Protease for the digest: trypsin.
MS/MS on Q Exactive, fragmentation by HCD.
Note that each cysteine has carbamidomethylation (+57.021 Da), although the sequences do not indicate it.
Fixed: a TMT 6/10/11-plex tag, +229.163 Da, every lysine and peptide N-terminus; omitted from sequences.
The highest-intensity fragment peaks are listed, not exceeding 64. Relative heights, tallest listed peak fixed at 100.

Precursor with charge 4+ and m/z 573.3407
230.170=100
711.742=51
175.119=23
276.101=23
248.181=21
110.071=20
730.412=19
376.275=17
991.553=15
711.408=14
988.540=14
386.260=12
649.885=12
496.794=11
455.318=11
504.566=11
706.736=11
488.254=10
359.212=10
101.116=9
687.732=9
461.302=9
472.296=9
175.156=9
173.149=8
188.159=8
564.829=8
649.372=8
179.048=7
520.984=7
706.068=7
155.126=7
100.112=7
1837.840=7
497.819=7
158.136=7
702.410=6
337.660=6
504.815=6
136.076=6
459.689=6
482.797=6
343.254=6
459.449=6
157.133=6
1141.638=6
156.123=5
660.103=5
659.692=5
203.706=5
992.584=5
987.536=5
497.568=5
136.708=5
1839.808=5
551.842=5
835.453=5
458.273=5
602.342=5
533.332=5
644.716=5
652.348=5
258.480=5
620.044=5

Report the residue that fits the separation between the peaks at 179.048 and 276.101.
That is a gap of 97.053, so it matches proline (P) (residue mass 97.053).

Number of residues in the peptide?
Peptide length = 11 residues.

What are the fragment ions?
179.048 is y1 +C, 276.101 is y2 +P, 730.412 is y4 +PK, 649.885 is y7²⁺ +PNK, 644.716 is y10³⁺ +EFK, 359.212 is b1 +E, 488.254 is b2 +E, 992.584 is b4 +FK, 496.794 is b4²⁺, 602.342 is b6²⁺ +PN, 520.984 is b7³⁺ +K, 230.170 is whole tag

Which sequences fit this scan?
EEFKPNKPKPC (99%)